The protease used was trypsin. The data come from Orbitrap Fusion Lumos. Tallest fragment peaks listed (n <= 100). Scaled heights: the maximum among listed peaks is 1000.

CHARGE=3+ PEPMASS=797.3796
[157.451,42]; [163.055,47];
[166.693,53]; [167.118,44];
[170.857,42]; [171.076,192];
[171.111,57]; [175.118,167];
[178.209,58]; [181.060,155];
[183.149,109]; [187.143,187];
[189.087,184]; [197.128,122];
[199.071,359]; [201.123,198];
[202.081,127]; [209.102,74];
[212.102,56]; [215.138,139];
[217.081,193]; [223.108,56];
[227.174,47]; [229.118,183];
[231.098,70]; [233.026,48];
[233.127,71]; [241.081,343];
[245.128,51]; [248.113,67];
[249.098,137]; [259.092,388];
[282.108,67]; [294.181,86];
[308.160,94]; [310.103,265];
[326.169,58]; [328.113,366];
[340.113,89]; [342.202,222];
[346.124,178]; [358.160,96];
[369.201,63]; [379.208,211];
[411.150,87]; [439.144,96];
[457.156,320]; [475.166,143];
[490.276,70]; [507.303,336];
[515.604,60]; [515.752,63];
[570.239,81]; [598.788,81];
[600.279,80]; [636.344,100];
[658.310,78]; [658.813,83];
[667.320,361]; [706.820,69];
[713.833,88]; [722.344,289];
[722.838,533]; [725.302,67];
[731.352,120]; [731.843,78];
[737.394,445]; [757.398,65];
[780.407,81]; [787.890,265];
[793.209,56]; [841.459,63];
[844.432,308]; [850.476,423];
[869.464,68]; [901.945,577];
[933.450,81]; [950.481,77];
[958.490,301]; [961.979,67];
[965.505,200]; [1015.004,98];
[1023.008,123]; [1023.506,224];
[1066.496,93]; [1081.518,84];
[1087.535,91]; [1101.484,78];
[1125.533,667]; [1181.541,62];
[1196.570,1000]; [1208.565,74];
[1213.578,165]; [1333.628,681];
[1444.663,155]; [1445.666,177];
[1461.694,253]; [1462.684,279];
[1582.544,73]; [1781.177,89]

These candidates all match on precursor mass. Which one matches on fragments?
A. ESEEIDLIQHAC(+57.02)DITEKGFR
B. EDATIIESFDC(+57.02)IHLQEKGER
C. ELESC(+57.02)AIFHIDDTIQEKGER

A: ESEEIDLIQHAC(+57.02)DITEKGFR.

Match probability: 99%
Fragment assignments: 175.118 y1 | 379.208 y3 | 507.303 y4 | 636.344 y5 | 737.394 y6 | 369.201 y6^2+ | 850.476 y7 | 965.505 y8 | 1125.533 y9 | 1196.570 y10 | 598.788 y10^2+ | 1333.628 y11 | 667.320 y11^2+ | 1461.694 y12 | 731.352 y12^2+ | 787.890 y13^2+ | 844.432 y14^2+ | 901.945 y15^2+ | 958.490 y16^2+ | 1023.008 y17^2+ | 1087.535 y18^2+ | 217.081 b2 | 346.124 b3 | 475.166 b4 | 490.276 y4-17 | 658.310 y11-18^2+ | 1444.663 y12-17 | 722.344 y12-18^2+ | 722.838 y12-17^2+ | 199.071 b2-18 | 328.113 b3-18 | 457.156 b4-18 | 570.239 b5-18 | 189.087 a2 | 187.143 IT-28 internal | 197.128 IT-18 internal | 201.123 ID-28 internal | 209.102 HA internal | 215.138 IT internal | 227.174 LI internal | 229.118 ID internal | 231.098 TE internal | 241.081 EE-18 internal | 259.092 EE internal | 342.202 IDL internal | 358.160 EID internal | 658.813 y11-18^2+ M+1 | 1023.506 y17^2+ M+1 | 1445.666 y12-17 M+1 | 1462.684 y12 M+1